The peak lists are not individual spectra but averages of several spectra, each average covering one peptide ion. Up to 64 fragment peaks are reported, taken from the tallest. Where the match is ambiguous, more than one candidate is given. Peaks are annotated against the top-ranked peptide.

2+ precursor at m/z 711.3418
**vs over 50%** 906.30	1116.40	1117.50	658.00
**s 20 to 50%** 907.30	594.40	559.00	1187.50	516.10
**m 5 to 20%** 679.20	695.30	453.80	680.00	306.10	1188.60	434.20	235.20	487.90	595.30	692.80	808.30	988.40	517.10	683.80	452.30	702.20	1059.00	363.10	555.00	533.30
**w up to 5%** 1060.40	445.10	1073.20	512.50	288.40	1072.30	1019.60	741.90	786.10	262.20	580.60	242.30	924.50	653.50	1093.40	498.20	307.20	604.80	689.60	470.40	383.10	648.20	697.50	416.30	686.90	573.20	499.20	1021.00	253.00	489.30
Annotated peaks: 262.20 (y2), 363.10 (y3), 434.20 (y4), 533.30 (y5), 906.30 (y8), 453.80 (y8^2+), 1019.60 (y9), 1116.40 (y10), 559.00 (y10^2+), 1187.50 (y11), 594.40 (y11^2+), 235.20 (b2), 306.10 (b3), 516.10 (b5), 988.40 (b9), 498.20 (b5-18), 702.20 (precursor-18^2+), 517.10 (b5 M+1), 907.30 (y8 M+1), 1117.50 (y10 M+1), 1188.60 (y11 M+1)
Candidate sequences: {"SM[Oxidation]APLPEM[Oxidation]VATSR": "confident"}
PTMs: oxidation on M2 and oxidation on M8
Formula: C58H100N16O21S2
Bonds covered: 8 of 12
Protein: Methyl-accepting chemotaxis protein II (tar, P07017)
Protein positions: 109-121
Taxon: Escherichia coli

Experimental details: Source species: Escherichia coli. Precursor fragmentation: CID. Expect fragment mass errors of up to 0.5 m/z.